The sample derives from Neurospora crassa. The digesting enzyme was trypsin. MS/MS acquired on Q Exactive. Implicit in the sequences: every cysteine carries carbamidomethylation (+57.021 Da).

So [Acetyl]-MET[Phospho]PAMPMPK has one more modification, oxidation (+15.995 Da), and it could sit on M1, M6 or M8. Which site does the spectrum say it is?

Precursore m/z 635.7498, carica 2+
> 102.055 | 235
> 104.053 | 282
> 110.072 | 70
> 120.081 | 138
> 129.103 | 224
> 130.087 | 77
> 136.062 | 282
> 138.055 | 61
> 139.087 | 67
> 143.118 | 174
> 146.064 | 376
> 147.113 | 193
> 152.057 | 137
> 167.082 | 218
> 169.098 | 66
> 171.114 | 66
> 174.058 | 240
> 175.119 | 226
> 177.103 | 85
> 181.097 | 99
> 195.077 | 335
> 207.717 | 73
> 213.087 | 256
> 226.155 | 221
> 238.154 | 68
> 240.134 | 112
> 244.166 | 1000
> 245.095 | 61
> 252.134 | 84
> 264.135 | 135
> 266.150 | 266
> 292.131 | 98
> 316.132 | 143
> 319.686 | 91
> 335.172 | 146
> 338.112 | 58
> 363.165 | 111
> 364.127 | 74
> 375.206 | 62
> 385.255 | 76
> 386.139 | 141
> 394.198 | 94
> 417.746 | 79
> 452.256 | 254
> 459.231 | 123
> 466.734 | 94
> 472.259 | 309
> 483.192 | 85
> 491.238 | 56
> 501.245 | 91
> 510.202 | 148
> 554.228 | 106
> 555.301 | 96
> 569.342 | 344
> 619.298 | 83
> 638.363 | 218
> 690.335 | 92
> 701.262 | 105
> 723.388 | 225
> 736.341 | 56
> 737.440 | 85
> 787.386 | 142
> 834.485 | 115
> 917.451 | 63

The modified residue is M6: [Acetyl]-MET[Phospho]PAM[Oxidation]PMPK. There is a fit between y3 at 375.206 and y4 at 472.259 and M6, and none between y3 at 375.206 and y4 at 472.259 and M8. Placement on M6 fits b1 at 174.058, y7++ at 394.198 and y7 at 787.386; placement on M1 does not.

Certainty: 99%
Explained peaks: 102.06 [Imm-E] | 104.05 [Imm-M] | 129.10 [y1-H2O] | 130.09 [y1-NH3] | 146.06 [a1] | 147.11 [y1] | 174.06 [b1] | 226.16 [y2-H2O] | 244.17 [y2] | 316.13 [internal-PAM[Oxidation]] | 375.21 [y3] | 386.14 [b3-H3PO4] | 394.20 [y7++] | 472.26 [y4] | 483.19 [b4-H3PO4] | 554.23 [b5-H3PO4] | 555.30 [y5-CH4SO] | 619.30 [y5] | 690.34 [y6] | 701.26 [b6-H3PO4] | 723.39 [y7-CH4SO] | 787.39 [y7]